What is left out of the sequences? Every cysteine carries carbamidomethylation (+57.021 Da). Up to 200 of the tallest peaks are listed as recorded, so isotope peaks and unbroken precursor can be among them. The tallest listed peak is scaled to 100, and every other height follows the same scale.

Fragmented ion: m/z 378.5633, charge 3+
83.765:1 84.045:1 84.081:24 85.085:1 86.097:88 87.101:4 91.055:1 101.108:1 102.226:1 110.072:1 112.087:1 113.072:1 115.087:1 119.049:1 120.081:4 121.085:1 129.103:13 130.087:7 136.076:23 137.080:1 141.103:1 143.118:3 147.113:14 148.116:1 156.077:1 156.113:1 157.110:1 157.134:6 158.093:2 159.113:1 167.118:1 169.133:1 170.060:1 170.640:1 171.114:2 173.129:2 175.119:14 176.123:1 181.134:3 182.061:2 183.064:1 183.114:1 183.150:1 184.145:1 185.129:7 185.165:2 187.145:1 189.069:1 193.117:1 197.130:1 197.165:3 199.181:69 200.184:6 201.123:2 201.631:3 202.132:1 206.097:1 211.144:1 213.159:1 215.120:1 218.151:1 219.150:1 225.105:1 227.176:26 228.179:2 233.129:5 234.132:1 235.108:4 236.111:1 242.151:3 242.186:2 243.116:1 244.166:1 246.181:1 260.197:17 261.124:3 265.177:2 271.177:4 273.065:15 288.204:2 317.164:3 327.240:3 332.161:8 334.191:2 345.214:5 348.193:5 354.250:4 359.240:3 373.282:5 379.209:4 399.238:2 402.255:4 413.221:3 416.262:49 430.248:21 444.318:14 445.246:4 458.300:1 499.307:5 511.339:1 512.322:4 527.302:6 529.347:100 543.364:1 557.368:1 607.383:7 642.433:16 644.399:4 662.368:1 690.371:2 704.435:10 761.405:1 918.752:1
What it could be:
1) KMGIPYAIIK | 0.99
Precursor mass error: +0.2 ppm
Bond coverage: 7 of 9
From protein: 60S ribosomal protein L8 (SMACR_03419, A0A8S8ZCL8)
Residues: 175-184
Taxon: Sordaria macrospora
Residues whose order the peaks leave open: K1-G3
Fragment annotation: 84.081 immonium K-NH3, 85.085 immonium K-NH3 isotope, 86.097 immonium L/I, 87.101 immonium L/I isotope, 101.108 a1, 129.103 y1-H2O, 130.087 y1-NH3, 136.076 immonium Y, 137.080 immonium Y isotope, 147.113 y1, 148.116 y1 isotope, 187.145 y3++, 242.186 y2-H2O, 243.116 b2-NH3, 260.197 y2, 317.164 b3, 332.161 PYA internal, 348.193 YAI internal, 373.282 y3, 402.255 a4, 413.221 b4-NH3, 430.248 b4, 444.318 y4, 445.246 IPYA internal, 499.307 a5, 527.302 b5, 607.383 y5, 662.368 a6, 690.371 b6, 704.435 y6, 761.405 b7

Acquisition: Species of origin: Sordaria macrospora. Mycelium ground in liquid nitrogen, lysed, SDS-denatured; biotinylated proteins enriched on Strep-Tactin Sepharose, short SDS-PAGE, in-gel trypsin digest, C18 StageTips; nanoLC C18 50 cm, Q Exactive HF, HCD, label-free quantification (MaxQuant). Sample conditions: material: mycelium; medium: Sordaria Westergaard's medium with 50 nM biotin and 40 mg/L arginine; time: 4 days growth; treatment: biotin boost 10 µM, 30 min; extract: biotin affinity purification (Strep-Tactin). Digestion: trypsin. The spectra were recorded on Q Exactive HF. Charge deconvolution was applied to those fragments whose charge was readable.